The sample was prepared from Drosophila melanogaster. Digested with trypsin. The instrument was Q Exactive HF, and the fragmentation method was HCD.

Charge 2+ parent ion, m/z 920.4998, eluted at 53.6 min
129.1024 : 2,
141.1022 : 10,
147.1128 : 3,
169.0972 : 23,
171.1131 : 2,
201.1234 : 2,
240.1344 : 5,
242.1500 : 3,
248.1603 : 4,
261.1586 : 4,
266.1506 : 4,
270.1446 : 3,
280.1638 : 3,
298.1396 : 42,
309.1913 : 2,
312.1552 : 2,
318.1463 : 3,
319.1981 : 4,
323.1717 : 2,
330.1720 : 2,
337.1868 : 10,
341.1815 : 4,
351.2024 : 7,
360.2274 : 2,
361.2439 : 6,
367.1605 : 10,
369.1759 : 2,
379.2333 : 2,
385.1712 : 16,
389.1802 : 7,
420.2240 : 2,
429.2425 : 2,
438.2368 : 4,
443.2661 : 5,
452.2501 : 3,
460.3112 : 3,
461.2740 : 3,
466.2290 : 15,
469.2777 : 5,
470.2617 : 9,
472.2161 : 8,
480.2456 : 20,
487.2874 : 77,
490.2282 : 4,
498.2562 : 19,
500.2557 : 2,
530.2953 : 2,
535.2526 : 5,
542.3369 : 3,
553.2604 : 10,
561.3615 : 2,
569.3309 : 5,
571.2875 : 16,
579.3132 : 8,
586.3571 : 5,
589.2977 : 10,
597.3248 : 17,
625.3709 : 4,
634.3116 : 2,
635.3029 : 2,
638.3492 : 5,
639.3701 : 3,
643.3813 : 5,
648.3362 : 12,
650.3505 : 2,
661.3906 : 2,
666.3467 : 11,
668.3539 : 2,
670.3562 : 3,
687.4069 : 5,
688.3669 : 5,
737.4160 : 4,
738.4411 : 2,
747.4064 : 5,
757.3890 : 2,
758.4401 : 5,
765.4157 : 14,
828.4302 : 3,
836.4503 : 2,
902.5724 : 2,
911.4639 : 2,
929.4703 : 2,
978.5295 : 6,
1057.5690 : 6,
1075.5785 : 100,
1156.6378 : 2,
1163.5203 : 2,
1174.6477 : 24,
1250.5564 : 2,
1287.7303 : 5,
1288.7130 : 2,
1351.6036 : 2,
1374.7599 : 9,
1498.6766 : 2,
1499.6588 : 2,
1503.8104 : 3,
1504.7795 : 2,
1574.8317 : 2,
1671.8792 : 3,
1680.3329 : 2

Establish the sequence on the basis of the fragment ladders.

The neutral mass of the precursor (m/z 920.4998, 2+) is 1838.985 Da.

From a start of water plus a proton (19.018), the y ions read from the C-terminal end:
y1 147.1128: +128.0950 = K
y2 248.1603: +101.0475 = T
y3 319.1981: +71.0378 = A
y5 487.2874: +168.0893 = perhaps A + P (order unknown)
y6 586.3571: +99.0697 = V
y7 687.4069: +101.0498 = T
y8 758.4401: +71.0332 = A
y10 978.5295: +220.0894 = perhaps G + Y (order unknown)
y11 1075.5785: +97.0490 = P
y12 1174.6477: +99.0692 = V
y13 1287.7303: +113.0826 = L/I
y14 1374.7599: +87.0296 = S
y15 1503.8104: +129.0505 = E
y16 1574.8317: +71.0213 = A
y17 1671.8792: +97.0475 = P
Spacing between the final y ion and MH+: 168.11 = a gap of unknown composition

Stepping through the b ions from the N-terminus, beginning from a proton (1.007):
b2 169.0972: +168.0899 = perhaps A + P (order unknown)
b3 266.1506: +97.0534 = P
b4 337.1868: +71.0362 = A
b5 466.2290: +129.0422 = E
b6 553.2604: +87.0314 = S
b7 666.3467: +113.0863 = L/I
b8 765.4157: +99.0690 = V

So far the sequence reads <168.0899>PAESLVP<220.0894>ATV<168.0893>ATK, with masses in place of the unread parts. Read L as L or I.

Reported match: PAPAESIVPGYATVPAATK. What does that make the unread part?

PA weighs 168.090, for the gap of 168.0899.
GY weighs 220.085, for the gap of 220.0894.
PA weighs 168.090, for the gap of 168.0893.
Its calculated mass is 1838.978 Da, and the precursor gives 1838.985.

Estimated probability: 0.99
Fragment annotation:
m/z 1075.5785: y11
m/z 487.2874: y5
m/z 298.1396: int. PAE
m/z 1174.6477: y12
m/z 169.0972: b2
m/z 498.2562: int. PAESI
m/z 597.3248: int. PAESIV
m/z 385.1712: int. PAES
m/z 466.2290: b5
m/z 765.4157: b8
m/z 648.3362: b7-H2O
m/z 666.3467: b7
m/z 589.2977: int. PGYATV
m/z 553.2604: b6
m/z 141.1022: a2
m/z 337.1868: b4
m/z 470.2617: y5-NH3
m/z 1374.7599: y14
m/z 579.3132: y12-NH3^2+
m/z 389.1802: int. PGYA
m/z 978.5295: y10
m/z 1057.5690: y11-H2O
m/z 638.3492: a7
m/z 569.3309: y6-NH3
m/z 240.1344: int. APA
m/z 687.4069: y7
m/z 586.3571: y6
m/z 758.4401: y8
m/z 535.2526: b6-H2O
m/z 469.2777: y5-H2O
m/z 747.4064: b8-H2O
m/z 1287.7303: y13
m/z 248.1603: y2
m/z 737.4160: a8
m/z 341.1815: int. PAAT
m/z 266.1506: b3
m/z 438.2368: a5
m/z 490.2282: int. PGYAT
m/z 319.1981: y3
m/z 318.1463: int. PGY
m/z 147.1128: y1
m/z 1503.8104: y15
m/z 452.2501: y9-H2O^2+
m/z 1671.8792: y17
m/z 129.1024: y1-H2O
m/z 201.1234: int. SI
m/z 1574.8317: y16
m/z 369.1759: int. APAE
m/z 309.1913: a4
m/z 836.4503: y17^2+
m/z 1156.6378: y12-H2O